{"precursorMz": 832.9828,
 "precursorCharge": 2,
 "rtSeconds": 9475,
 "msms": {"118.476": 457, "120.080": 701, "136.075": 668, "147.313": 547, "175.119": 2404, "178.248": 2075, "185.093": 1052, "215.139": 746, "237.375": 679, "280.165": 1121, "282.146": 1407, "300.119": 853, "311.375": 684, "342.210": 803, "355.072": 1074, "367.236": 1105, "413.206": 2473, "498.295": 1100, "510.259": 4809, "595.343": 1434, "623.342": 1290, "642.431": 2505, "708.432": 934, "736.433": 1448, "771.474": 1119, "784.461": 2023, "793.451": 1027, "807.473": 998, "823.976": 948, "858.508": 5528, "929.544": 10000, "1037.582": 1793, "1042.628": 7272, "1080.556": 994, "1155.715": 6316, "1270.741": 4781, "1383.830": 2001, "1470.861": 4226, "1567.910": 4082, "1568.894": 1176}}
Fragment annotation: 175.119 is y1, 185.093 is PS internal, 282.146 is b3, 342.210 is y3-NH3, 413.206 is PSLD internal, 510.259 is b5, 623.342 is b6, 642.431 is y6, 708.432 is a7, 736.433 is b7, 771.474 is y7, 784.461 is y15²⁺, 807.473 is b8, 823.976 is p-H2O²⁺, 858.508 is y8, 929.544 is y9, 1042.628 is y10, 1080.556 is b11, 1155.715 is y11, 1270.741 is y12, 1383.830 is y13, 1470.861 is y14, 1567.910 is y15
Best hit: PPSLDLLASEGILALR
How sure: very high
Next best: none close
Modifications: none
Calculated mass: 1663.9509 Da
Mass error: +0.1 ppm
Species: Caenorhabditis elegans
Peptide ends: one end was not made by the enzyme
Order taken from the database: I12-L15

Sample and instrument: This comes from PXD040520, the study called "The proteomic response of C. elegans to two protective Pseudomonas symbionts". The sample material stems from Caenorhabditis elegans. Sample conditions: material: whole body; genotype: wild type; treatment: Pseudomonas lurida MYb11; time: 12 h post L4 (young adult); medium: peptone-free medium plates. Protein digestion was performed with trypsin. Tandem mass spectra were obtained on Orbitrap Fusion Lumos by means of HCD fragmentation.